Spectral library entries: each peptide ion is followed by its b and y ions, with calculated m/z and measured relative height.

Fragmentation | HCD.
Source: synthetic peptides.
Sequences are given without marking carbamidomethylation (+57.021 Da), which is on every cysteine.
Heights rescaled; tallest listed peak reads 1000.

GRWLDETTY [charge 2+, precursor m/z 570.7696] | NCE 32
• [182.081, 1000] (y1)
• [214.130, 100] (b2)
• [283.129, 560] (y2)
• [314.664, 20] (b5++)
• [384.177, 20] (y3)
• [400.209, 50] (b3)
• [429.709, 30] (b7++)
• [513.293, 200] (b4)
• [628.320, 780] (b5)
• [757.363, 710] (b6)
• [858.410, 570] (b7)
• [959.458, 420] (b8)

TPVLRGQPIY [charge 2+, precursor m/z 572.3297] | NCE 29
• [182.081, 220] (y1)
• [199.108, 150] (b2)
• [295.165, 40] (y2)
• [298.176, 90] (b3)
• [376.724, 630] (b7++)
• [392.218, 280] (y3)
• [411.260, 110] (b4)
• [425.251, 780] (b8++)
• [473.279, 30] (y8++)
• [481.793, 280] (b9++)
• [521.806, 110] (y9++)
• [567.361, 50] (b5)
• [624.383, 20] (b6)
• [733.399, 60] (y6)
• [752.441, 1000] (b7)
• [846.483, 130] (y7)
• [945.552, 170] (y8)
• [962.578, 150] (b9)
• [1042.604, 40] (y9)

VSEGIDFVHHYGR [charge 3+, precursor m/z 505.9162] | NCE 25
• [187.108, 170] (b2)
• [232.140, 20] (y2)
• [335.164, 20] (y5++)
• [395.204, 40] (y3)
• [458.233, 60] (y7++)
• [515.746, 120] (y8++)
• [532.263, 70] (y4)
• [572.288, 60] (y9++)
• [600.799, 470] (y10++)
• [665.320, 620] (y11++)
• [669.322, 90] (y5)
• [708.836, 1000] (y12++)
• [768.390, 30] (y6)
• [915.458, 20] (y7)
• [1030.485, 20] (y8)